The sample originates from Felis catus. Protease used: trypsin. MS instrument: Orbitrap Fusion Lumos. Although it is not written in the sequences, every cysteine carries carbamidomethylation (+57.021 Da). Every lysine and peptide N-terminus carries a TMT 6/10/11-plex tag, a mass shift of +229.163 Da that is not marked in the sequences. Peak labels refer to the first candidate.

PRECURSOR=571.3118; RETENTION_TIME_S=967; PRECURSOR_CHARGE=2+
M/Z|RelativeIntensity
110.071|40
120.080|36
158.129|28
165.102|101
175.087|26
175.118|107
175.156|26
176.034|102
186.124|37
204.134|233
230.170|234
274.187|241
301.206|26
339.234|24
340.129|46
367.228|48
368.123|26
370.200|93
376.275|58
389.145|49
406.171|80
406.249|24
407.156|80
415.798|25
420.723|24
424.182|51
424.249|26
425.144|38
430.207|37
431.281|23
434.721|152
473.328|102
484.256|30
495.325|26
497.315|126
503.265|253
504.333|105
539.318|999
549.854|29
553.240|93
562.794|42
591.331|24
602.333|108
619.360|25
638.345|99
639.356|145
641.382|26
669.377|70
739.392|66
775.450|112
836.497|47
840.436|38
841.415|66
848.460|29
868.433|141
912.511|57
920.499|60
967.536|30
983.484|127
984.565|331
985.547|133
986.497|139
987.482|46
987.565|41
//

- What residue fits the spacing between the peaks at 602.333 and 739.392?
  The spacing comes out at 137.059. That corresponds to histidine (H), residue mass 137.059.

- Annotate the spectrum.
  {"y1+ +R": 175.118, "y2+ +V": 274.187, "y5+ +VHE": 639.356, "y7+ +SD": 841.415, "b1+ +A": 301.206, "b3+ +SD": 503.265, "b4+ +V": 602.333, "b5+ +H": 739.392, "b5++": 370.200, "b6+ +E": 868.433, "b6++": 434.721, "b7++ +V": 484.256, "a6+": 840.436, "precursor-NH3++": 562.794, "immonium H": 110.071, "intact tag": 230.170}

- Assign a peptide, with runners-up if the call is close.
  ASDVHEVR
Est. probability: 0.99
Lower-ranked matches: none found

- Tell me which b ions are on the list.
  b1, b3, b4, b5, b6 and b7.